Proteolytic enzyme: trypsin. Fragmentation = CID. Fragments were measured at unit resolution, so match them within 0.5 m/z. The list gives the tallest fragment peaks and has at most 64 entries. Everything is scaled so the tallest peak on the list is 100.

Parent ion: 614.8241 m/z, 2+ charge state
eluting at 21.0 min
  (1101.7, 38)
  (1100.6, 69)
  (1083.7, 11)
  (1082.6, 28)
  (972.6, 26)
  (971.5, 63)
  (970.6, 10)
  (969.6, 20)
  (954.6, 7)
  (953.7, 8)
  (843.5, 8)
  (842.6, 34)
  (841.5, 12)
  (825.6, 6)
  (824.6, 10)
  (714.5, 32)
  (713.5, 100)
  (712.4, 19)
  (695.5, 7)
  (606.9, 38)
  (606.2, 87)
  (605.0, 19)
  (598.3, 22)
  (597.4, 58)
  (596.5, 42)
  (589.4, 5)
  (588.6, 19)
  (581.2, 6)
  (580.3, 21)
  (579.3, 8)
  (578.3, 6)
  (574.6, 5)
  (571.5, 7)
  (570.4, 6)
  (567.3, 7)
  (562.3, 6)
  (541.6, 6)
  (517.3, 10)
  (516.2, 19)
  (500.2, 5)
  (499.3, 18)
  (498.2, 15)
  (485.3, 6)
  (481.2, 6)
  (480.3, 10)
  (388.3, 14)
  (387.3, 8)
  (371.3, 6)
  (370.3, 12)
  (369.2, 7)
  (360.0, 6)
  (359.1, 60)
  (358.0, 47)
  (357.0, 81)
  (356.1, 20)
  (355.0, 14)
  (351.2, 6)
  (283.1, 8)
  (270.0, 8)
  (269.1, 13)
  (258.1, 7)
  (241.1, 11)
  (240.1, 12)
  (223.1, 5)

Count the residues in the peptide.
It contains 10 residues.

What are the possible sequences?
KEEEPVEQIK [99%]

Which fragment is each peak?
240.1 b2-H2O | 258.1 b2 | 357.0 b6++ or y6++ | 369.2 b3-H2O | 370.3 y3-H2O or b3-NH3 | 387.3 b3 | 388.3 y3 | 498.2 b4-H2O | 499.3 b4-NH3 or y4-H2O | 516.2 b4 | 606.2 parent-H2O++ | 712.4 b6 | 713.5 y6 | 714.5 y6 13C | 841.5 b7 | 842.6 y7 | 843.5 y7 13C | 969.6 b8 | 970.6 b8 13C | 971.5 y8 | 972.6 y8 13C | 1082.6 b9 | 1083.7 b9 13C | 1100.6 y9 | 1101.7 y9 13C

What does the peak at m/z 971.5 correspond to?
The ion at m/z 971.5 is y8, corresponding to the last 8 residues (EEPVEQIK), charge 1+.